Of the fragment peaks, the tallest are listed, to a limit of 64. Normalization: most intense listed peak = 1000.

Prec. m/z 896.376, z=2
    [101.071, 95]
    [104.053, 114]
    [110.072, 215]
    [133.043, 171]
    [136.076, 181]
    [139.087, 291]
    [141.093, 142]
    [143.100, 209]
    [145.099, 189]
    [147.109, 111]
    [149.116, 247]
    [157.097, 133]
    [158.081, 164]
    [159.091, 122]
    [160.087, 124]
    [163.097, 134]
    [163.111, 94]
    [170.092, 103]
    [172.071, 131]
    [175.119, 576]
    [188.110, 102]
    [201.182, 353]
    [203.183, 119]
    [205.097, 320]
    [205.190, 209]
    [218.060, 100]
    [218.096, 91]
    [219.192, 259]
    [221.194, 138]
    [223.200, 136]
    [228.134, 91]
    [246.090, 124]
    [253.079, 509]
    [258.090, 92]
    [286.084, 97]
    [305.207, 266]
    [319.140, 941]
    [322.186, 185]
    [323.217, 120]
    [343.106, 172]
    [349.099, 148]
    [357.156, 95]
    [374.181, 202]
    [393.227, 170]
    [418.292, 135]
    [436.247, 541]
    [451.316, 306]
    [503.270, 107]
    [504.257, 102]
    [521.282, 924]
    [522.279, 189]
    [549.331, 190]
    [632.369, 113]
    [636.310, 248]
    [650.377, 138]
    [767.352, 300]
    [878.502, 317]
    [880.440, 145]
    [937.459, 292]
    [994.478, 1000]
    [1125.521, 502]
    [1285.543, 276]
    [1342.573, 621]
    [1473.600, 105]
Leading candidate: FGNMGC[Carbamidomethyl]MGGLMDQAFR
Probability correct: 99%
Modified residues: carbamidomethylation on C6 | Intensity explained: 52% | Cleavages seen: 14 of 15 | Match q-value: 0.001
Fragment ions: 101.07 -> imm Q, 104.05 -> imm M, 133.04 -> imm C(cam), 172.07 -> int(GN), 175.12 -> y1, 205.10 -> b2, 218.06 -> int(GC[Carbamidomethyl]), 218.10 -> int(NM-CO), 228.13 -> int(GGL), 246.09 -> int(NM), 319.14 -> b3, 322.19 -> y2, 349.10 -> int(MGC[Carbamidomethyl]), 393.23 -> y3, 503.27 -> y4-H2O, 504.26 -> y4-NH3, 521.28 -> y4, 636.31 -> y5, 767.35 -> y6, 880.44 -> y7, 937.46 -> y8, 994.48 -> y9, 1125.52 -> y10, 1285.54 -> y11, 1342.57 -> y12, 1473.60 -> y13

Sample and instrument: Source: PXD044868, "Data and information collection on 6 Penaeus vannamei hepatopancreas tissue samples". Organism of origin: Penaeus vannamei. The digesting enzyme was trypsin. The spectra were recorded on Q Exactive HF.